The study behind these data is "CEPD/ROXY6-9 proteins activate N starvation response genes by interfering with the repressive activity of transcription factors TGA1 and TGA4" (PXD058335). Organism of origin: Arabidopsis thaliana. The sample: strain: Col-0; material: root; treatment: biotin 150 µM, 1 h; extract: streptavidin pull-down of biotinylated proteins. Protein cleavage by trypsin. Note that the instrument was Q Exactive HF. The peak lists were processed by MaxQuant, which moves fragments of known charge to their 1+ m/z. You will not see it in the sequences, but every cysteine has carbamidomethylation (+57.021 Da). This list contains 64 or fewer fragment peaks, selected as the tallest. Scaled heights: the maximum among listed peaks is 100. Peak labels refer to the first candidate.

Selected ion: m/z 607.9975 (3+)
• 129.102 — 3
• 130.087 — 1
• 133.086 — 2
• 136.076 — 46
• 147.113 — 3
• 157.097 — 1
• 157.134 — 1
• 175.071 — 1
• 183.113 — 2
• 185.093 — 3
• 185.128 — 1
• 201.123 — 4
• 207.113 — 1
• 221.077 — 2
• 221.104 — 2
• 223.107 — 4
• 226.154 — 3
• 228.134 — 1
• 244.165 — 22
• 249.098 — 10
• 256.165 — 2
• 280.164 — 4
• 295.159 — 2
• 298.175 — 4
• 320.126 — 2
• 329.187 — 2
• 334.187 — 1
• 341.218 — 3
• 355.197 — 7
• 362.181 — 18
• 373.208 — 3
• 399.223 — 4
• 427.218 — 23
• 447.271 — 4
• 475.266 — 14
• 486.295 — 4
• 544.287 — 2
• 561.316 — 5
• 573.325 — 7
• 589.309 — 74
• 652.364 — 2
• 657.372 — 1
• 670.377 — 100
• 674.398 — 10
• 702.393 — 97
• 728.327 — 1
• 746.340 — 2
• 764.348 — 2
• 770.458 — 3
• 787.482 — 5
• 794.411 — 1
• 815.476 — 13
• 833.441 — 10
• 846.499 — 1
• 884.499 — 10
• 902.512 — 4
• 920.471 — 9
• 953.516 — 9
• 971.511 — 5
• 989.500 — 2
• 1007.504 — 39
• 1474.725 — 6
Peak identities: 147.113 y1 +K, 244.165 y2 +P, 373.208 y3 +E, 486.295 y4 +L, 573.325 y5 +S, 670.377 y6 +P, 833.441 y7 +Y, 920.471 y8 +S, 1007.504 y9 +S, 249.098 b2 +(-17.03)-QH, 362.181 b3 +L, 475.266 b4 +L, 589.309 b5 +N, 295.159 b5^2+, 702.393 b6 +L, 815.476 b7 +I, 902.512 b8 +S, 129.102 y1-H2O, 130.087 y1-NH3, 226.154 y2-H2O, 355.197 y3-H2O, 652.364 y6-H2O, 989.500 y9-H2O, 884.499 b8-H2O, 221.104 a2, 334.187 a3, 447.271 a4, 561.316 a5, 674.398 a6, 787.482 a7, 157.097 PS-CO internal, 175.071 SS internal, 183.113 IS-H2O internal, 185.093 PS internal, 201.123 IS internal, 228.134 LN internal, 280.164 PSL-H2O internal, 298.175 PSL internal, 341.218 LLN internal, 427.218 PSLE internal, 136.076 immonium Y
First choice: (-17.03)-QHLLNLISSYPSLEPK (99%)
PTMs: cyclisation to pyroglutamate on the N-terminus; Formula: C84H132N20O25; Precursor mass error: +1.9 ppm; Intensity explained: 91%; Backbone bonds with an ion: 14 of 15; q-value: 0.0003; Protein match: Protein ELC (ELC, Q9LHG8); Location: 39-54; Observed mass: 1820.971 Da; Order taken from the database: Q1-H2